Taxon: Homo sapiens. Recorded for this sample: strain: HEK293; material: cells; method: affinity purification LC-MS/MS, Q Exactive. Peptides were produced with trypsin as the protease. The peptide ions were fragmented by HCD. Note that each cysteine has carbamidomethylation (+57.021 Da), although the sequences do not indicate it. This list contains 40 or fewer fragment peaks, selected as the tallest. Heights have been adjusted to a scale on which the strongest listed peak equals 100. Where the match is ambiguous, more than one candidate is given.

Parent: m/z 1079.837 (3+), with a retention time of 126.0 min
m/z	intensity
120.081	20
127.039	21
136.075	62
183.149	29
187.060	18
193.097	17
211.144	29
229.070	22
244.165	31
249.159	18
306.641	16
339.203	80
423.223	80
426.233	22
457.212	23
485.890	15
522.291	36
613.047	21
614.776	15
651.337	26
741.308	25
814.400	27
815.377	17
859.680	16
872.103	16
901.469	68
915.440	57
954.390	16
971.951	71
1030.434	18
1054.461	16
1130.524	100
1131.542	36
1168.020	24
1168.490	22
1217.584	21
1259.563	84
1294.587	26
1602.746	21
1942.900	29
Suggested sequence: GYEDYLQSPLQPLMDNLESQTYEVFEK with an M+1 precursor (prob. 90%)
Modifications: none
Elemental formula: C145H214N32O50S
Monoisotopic mass: 3235.4907 Da
Intensity explained: 64%
From protein: Protein arginine N-methyltransferase 5 (PRMT5, O14744)
Interpreted peaks: y_3 423.223 | y_4 522.291 | y_5 651.337 | y_6 814.400 | y_7 915.440 | y_9 1130.524 | y_10 1259.563 | y_16 1942.900 | y_16^2+ 971.951 | b_6 741.308 | b_11 1294.587 | a_2 193.097 | internal PL-CO 183.149 | internal PL 211.144 | internal PLQ 339.203 | internal LQSP 426.233 | internal PLMD 457.212 | imm. F 120.081 | imm. Y 136.075